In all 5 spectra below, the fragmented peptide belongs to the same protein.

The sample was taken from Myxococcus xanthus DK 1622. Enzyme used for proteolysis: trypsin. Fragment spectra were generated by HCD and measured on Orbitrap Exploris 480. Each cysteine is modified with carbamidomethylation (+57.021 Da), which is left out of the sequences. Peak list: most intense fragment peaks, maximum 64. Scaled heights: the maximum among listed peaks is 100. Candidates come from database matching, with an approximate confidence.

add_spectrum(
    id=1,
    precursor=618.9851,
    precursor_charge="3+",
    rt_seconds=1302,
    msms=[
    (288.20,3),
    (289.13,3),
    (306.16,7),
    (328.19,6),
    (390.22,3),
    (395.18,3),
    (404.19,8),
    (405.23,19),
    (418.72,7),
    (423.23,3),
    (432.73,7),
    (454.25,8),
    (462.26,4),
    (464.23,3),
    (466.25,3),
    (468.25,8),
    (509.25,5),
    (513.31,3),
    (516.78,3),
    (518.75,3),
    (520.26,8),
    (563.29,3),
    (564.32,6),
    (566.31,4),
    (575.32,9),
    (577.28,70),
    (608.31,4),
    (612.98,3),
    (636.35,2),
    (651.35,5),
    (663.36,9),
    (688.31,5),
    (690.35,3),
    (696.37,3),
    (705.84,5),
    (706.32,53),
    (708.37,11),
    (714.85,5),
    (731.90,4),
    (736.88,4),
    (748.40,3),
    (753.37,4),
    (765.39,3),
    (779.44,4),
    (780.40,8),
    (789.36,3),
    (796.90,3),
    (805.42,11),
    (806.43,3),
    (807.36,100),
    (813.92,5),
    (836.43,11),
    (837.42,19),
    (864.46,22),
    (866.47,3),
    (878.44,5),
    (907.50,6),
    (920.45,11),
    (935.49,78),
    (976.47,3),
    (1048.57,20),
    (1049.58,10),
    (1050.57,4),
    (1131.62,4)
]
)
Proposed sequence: VEVVHSGVGAITEGDVMR
Reliability: 98%
Assignments:
289.13 y2-NH3
306.16 y2
328.19 b3
395.18 y7-H2O 2+
404.19 y7 2+
405.23 y3
423.23 internal-VVHS
432.73 b9 2+
468.25 b10 2+
520.26 y4
564.32 b5
566.31 b12-H2O 2+
575.32 b12 2+
577.28 y5
612.98 p-H2O 3+
651.35 b6
688.31 y6-H2O
690.35 b7-H2O
705.84 y14-H2O 2+
706.32 y6
708.37 b7
714.85 y14 2+
789.36 y7-H2O
807.36 y7
813.92 y16 2+
864.46 b9
878.44 y17 2+
907.50 a10
920.45 y8
935.49 b10
1131.62 b12-H2O

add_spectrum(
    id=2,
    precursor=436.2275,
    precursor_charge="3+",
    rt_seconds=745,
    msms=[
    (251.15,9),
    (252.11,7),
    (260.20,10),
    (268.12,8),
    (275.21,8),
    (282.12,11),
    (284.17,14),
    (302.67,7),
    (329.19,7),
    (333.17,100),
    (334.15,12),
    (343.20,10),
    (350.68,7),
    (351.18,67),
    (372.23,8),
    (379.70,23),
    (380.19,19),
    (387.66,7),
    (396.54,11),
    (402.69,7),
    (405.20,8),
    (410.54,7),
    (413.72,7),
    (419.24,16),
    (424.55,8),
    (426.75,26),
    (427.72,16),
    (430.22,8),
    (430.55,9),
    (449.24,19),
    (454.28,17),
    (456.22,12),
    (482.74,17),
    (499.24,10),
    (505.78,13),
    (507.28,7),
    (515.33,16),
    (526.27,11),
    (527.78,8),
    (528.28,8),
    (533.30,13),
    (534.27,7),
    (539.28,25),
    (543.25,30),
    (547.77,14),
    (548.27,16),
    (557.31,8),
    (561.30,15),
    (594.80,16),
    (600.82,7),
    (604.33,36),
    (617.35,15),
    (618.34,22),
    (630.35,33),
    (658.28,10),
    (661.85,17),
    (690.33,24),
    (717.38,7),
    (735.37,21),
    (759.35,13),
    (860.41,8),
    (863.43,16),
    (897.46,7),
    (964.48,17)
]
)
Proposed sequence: TQITQMAEEKK
Reliability: 99%
Assignments:
275.21 y2
302.67 y5 2+
343.20 b3
430.22 p-H2O 3+
430.55 p-NH3 3+
482.74 y8 2+
533.30 y4
539.28 y9 2+
594.80 y10-NH3 2+
604.33 y5
735.37 y6
863.43 y7
964.48 y8

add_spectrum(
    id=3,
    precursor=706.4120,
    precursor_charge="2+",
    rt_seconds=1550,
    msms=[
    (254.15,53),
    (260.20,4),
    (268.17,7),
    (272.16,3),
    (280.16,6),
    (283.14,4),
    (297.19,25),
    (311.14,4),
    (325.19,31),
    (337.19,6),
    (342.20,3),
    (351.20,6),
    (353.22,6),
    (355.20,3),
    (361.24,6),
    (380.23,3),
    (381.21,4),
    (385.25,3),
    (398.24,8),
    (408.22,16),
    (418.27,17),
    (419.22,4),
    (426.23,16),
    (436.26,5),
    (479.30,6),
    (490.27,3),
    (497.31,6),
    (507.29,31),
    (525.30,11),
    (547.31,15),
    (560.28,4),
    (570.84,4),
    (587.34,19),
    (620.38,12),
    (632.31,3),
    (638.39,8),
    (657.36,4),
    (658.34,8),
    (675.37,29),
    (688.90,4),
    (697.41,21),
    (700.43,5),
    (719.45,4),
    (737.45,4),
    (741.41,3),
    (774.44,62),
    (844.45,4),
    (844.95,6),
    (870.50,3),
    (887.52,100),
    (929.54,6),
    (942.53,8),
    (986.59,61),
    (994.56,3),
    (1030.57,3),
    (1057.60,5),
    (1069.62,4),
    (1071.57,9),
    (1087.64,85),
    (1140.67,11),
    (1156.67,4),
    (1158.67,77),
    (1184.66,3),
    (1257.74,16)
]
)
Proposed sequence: GPVATVLVQEGTLK
Reliability: 99%
Assignments:
254.15 b3
260.20 y2
268.17 internal-PVA
297.19 a4
325.19 b4
361.24 y3
385.25 internal-ATVL
398.24 a5
408.22 b5-H2O
418.27 y4
426.23 b5
497.31 a6
507.29 b6-H2O
525.30 b6
547.31 y5
570.84 y11-H2O 2+
620.38 b7-H2O
638.39 b7
657.36 y6-H2O
658.34 y6-NH3
675.37 y6
697.41 p-H2O 2+
719.45 b8-H2O
737.45 b8
774.44 y7
887.52 y8
986.59 y9
994.56 b10
1069.62 y10-H2O
1087.64 y10
1140.67 y11-H2O
1158.67 y11
1257.74 y12

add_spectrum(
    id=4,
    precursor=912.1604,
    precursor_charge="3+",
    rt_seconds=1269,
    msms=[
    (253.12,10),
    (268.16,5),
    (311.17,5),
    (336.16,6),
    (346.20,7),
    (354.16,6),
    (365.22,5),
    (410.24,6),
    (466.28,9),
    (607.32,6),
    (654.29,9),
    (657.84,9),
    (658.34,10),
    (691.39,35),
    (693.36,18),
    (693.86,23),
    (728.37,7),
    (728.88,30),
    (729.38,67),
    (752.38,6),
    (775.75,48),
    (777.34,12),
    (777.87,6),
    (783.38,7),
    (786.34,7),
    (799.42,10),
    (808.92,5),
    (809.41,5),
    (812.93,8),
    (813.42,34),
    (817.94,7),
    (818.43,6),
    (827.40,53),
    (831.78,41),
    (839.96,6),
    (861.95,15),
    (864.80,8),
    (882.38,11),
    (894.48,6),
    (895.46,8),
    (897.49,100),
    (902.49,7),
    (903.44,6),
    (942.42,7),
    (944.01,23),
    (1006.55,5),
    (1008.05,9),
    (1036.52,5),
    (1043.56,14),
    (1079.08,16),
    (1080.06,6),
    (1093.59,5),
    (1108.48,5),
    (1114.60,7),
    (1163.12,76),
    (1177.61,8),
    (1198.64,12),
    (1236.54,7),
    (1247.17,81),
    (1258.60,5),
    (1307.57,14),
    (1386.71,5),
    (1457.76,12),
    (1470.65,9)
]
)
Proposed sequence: AAVPAPAAAQPRPSVQESTTLPQPPPR
Reliability: 99%
Assignments:
268.16 internal-AVP
311.17 internal-APAA
346.20 y6 2+
365.22 internal-VPAP
410.24 b5
466.28 y4
691.39 y6
808.92 y15-NH3 2+
812.93 b17-NH3 2+
831.78 y24 3+
864.80 y25 3+
944.01 y17 2+
1008.05 y18 2+
1043.56 y19 2+
1079.08 y20 2+
1093.59 y10
1114.60 y21 2+
1163.12 y22 2+
1198.64 y23 2+
1247.17 y24 2+

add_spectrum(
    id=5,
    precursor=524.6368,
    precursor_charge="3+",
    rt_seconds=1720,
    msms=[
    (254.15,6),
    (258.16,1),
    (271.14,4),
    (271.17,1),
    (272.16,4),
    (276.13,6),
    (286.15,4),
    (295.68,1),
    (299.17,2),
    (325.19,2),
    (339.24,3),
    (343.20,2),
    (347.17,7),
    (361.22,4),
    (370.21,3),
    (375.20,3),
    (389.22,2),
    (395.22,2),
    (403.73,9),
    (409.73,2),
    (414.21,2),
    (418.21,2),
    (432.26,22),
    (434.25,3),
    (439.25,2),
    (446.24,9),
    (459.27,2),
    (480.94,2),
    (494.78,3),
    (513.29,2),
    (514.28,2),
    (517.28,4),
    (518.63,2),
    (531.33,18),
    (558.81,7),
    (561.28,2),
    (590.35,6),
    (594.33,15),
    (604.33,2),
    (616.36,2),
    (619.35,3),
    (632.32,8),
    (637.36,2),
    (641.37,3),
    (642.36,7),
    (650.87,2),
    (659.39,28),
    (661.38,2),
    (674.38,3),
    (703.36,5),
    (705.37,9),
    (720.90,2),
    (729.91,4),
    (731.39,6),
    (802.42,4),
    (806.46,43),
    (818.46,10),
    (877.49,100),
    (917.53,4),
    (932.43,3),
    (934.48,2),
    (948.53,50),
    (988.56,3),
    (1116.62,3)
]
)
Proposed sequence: LGTIAGAAVLDGVMKR
Reliability: 99%
Assignments:
254.15 b3-H2O
271.14 internal-AGAA
272.16 b3
295.68 y5 2+
299.17 internal-GAAV
343.20 internal-GTIA
409.73 y7 2+
434.25 y3
459.27 y8 2+
494.78 y9 2+
518.63 p-H2O 3+
558.81 y11 2+
590.35 y5
594.33 y12 2+
637.36 b8-H2O
642.36 y13-NH3 2+
650.87 y13 2+
705.37 y6
720.90 y15-H2O 2+
729.91 y15 2+
818.46 y7
917.53 y8
988.56 y9
1116.62 y11

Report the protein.
Translation initiation factor IF-2 (infB, Q1DAM6).

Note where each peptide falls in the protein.
AAVPAPAAAQPRPSVQESTTLPQPPPR (197-223), TQITQMAEEKK (480-490), GPVATVLVQEGTLK (760-773), VEVVHSGVGAITEGDVMR (900-917), LGTIAGAAVLDGVMKR (991-1006).

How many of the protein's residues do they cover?
86 of 1072 residues, which is 8%.